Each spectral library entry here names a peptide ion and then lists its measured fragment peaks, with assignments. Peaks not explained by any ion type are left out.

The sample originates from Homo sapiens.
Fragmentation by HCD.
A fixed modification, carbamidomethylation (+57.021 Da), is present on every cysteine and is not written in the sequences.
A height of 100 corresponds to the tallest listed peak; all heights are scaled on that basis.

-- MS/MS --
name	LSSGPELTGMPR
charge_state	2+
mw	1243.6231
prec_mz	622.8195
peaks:
155.082=8 [internal GP]
173.129=13 [a(2)]
175.120=17 [y(1)]
183.113=10 [b(2)-H2O]
199.109=11 [internal PE-CO]
201.124=12 [b(2)]
227.104=26 [internal PE]
255.146=18 [y(2)-NH3]
270.146=7 [b(3)-H2O]
272.173=30 [y(2)]
284.126=13 [internal GPE]
340.188=13 [internal PEL]
403.214=7 [y(3)]
441.731=11 [y(8)-H2O^2]
450.734=23 [y(8)^2]
460.236=47 [y(4)]
513.757=8 [y(10)-H2O^2]
561.284=100 [y(5)]
674.368=65 [y(6)]
785.404=9 [b(8)]
803.410=30 [y(7)]
900.463=46 [y(8)]
957.487=32 [y(9)]
1044.516=36 [y(10)]
1131.553=17 [y(11)]
Confidence: confident

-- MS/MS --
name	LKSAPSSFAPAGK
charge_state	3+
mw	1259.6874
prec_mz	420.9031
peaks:
120.081=78 [Imm-F]
129.102=62 [y(1)-H2O]
130.086=12 [y(1)-NH3]
131.082=14 [internal SA-CO]
141.102=11 [internal AP-CO]
147.113=16 [y(1)]
159.076=9 [internal SA]
169.097=12 [internal AP]
186.124=9 [y(2)-H2O]
186.616=20 [y(4)^2]
204.134=29 [y(2)]
207.113=13 [internal SF-CO]
226.118=12 [internal PAG]
235.108=9 [internal SF]
275.172=19 [y(3)]
354.213=9 [y(4)-H2O]
372.224=100 [y(4)]
400.257=8 [b(4)]
426.238=11 [y(5)-NH3]
443.261=42 [y(5)]
590.331=17 [y(6)]
653.361=12 [b(7)-H2O]
671.374=11 [b(7)]
677.362=12 [y(7)]
Confidence: confident

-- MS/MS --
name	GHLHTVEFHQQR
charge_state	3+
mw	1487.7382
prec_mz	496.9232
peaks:
110.072=78 [Imm-H]
120.082=60 [Imm-F]
167.094=22 [a(2)]
173.130=15 [internal TV-CO]
175.120=36 [y(1)]
195.089=100 [b(2)]
201.125=10 [internal TV]
223.157=12 [internal HL-CO]
239.115=21 [internal HT]
251.152=43 [internal HL]
284.654=38 [y(4)^2]
290.164=19 [b(3)-H2O]
303.181=21 [y(2)]
308.174=30 [b(3)]
358.187=18 [y(5)^2]
414.208=16 [y(3)-NH3]
431.240=62 [y(3)]
568.299=49 [y(4)]
582.294=28 [y(9)-H2O^2]
591.299=12 [y(9)^2]
715.369=39 [y(5)]
844.411=30 [y(6)]
943.482=30 [y(7)]
1044.526=31 [y(8)]
Confidence: confident